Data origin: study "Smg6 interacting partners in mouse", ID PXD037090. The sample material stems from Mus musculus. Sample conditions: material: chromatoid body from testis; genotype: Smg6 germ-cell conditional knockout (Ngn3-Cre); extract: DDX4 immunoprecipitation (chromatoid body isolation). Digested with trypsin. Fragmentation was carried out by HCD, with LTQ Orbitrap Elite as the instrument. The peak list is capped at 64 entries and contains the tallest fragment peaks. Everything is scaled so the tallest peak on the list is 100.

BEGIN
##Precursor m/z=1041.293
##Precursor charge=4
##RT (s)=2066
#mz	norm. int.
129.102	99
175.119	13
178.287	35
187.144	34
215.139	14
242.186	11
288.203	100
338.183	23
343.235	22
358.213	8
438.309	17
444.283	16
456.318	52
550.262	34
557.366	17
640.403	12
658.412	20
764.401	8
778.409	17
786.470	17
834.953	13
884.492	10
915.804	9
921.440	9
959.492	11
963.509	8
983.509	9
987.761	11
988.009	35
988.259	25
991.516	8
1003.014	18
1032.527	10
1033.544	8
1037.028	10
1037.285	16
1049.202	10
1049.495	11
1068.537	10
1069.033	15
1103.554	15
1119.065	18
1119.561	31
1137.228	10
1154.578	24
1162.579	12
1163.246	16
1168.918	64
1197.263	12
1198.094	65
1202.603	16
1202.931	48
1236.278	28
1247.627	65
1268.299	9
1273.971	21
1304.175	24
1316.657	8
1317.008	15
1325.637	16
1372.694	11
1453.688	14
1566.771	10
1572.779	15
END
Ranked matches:
1) TLKLTTPTYGDLNHLVSATMSGVTTC[+57.0215]LRFPGQLNADLR	fairly confident, 90%
Calculated monoisotopic mass: 4161.1351 Da | Share of listed intensity explained: 68%
Fragment ions:
ion	m/z
y1	175.119
a2	187.144
b2	215.139
LK internal	242.186
y2	288.203
b3	343.235
b4-H2O	438.309
KLTT internal	444.283
b4	456.318
b5	557.366
b6-H2O	640.403
b6	658.412
b14^2	778.409
b15^2	834.953
b16^2	884.492
y17^2	959.492
b18^2	963.509
y36^4	987.761
y36^4 iso1	988.009
y36^4 iso2	988.259
y18^2	1003.014
precursor-NH3^4	1037.028
precursor-NH3^4 iso1	1037.285
y19^2	1068.537
y19^2 iso1	1069.033
y20^2	1119.065
y20^2 iso1	1119.561
y21^2	1154.578
y32^3	1168.918
y22^2	1198.094
y33^3	1202.603
y33^3 iso1	1202.931
y34^3	1236.278
y23^2	1247.627
y35^3	1273.971
y24^2	1304.175
y36^3	1316.657
y25^2	1372.694
Probable co-eluting peptide: ASPFLLQYIQEEIPDYR, 2+, precursor 1041.54. Ions: y2 338.183, y4 550.262, y8 1049.495, y9 1162.579, y10 1325.637, y11 1453.688, y12 1566.771